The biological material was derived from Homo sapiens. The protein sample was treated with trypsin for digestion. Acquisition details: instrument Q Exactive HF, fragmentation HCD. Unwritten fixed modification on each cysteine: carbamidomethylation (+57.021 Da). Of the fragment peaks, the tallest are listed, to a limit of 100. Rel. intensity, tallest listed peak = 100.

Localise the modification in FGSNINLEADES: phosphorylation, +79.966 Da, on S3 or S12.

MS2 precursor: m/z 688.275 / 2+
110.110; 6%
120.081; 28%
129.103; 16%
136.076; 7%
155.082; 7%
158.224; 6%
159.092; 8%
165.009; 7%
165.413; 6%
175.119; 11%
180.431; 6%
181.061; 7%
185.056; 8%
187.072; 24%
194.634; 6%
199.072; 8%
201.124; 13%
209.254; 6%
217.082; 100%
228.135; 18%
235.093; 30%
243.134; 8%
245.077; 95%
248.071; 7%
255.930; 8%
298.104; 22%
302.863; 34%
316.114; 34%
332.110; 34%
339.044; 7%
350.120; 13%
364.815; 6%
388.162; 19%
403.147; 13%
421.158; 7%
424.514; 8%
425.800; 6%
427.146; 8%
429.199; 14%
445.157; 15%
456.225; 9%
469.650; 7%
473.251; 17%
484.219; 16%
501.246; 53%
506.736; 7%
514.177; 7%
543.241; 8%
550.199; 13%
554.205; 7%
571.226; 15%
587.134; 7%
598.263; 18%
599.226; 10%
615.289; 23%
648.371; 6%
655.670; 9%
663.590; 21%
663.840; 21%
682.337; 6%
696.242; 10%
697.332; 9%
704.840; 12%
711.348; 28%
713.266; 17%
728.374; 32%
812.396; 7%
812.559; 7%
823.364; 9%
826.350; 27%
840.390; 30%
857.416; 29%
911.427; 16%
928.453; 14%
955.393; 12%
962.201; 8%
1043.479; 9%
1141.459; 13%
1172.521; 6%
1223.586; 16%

The observation of y2 at 235.093, b6 at 713.266 and b7 at 826.350 is consistent with S3 and inconsistent with S12. Modified at S3: FGS[+79.9663]NINLEADES.

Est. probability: 99%
Annotated peaks: {"y2-H2O": 217.08, "DE internal": 245.08, "b5-H3PO4": 501.25, "EAD internal": 316.11, "y3-H2O": 332.11, "b7-H3PO4": 728.37, "y2": 235.09, "b8-H3PO4": 857.42, "Imm-F": 120.08, "b7": 826.35, "AD internal": 187.07, "b6-H3PO4": 615.29, "EAD-H2O internal": 298.10, "b4-H3PO4": 388.16, "NI internal": 228.14, "b6": 713.27, "a5": 571.23, "EADE internal": 445.16, "LEAD internal": 429.20, "b9-H3PO4": 928.45, "y3": 350.12, "b10": 1141.46, "y5": 550.20, "y4-H2O": 403.15, "b8": 955.39, "b5": 599.23, "b6-NH3": 696.24, "b10-H3PO4": 1043.48, "LE internal": 243.13, "y4": 421.16, "b11-H3PO4": 1172.52}